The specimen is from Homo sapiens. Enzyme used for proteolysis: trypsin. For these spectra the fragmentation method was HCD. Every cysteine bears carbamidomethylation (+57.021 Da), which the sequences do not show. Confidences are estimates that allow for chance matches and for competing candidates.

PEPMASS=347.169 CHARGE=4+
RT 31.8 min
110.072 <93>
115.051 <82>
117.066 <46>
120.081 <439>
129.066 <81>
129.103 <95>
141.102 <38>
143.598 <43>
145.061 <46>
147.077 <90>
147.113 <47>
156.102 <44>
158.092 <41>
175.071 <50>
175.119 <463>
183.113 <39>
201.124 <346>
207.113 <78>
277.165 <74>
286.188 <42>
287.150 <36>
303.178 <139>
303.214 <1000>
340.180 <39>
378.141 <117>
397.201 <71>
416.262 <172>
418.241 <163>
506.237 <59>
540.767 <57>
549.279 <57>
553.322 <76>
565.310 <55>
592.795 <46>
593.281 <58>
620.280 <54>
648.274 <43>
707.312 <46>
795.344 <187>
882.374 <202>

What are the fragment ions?
115.051 -> b2+ | 117.066 -> GS-CO internal | 120.081 -> imm(F) | 143.598 -> y2-NH3++ | 145.061 -> GS internal | 147.077 -> SS-CO internal | 158.092 -> y1-NH3+ | 175.071 -> SS internal | 175.119 -> y1+ | 286.188 -> y2-NH3+ | 303.214 -> y2+ | 340.180 -> y5++ | 418.241 -> y3+ | 506.237 -> SFRD internal | 540.767 -> y8-NH3++ | 549.279 -> y8++ | 565.310 -> y4+ | 592.795 -> y9++ | 707.312 -> b7+

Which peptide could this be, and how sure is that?
GGSSFRDNFDKR
Chance of being right: 99%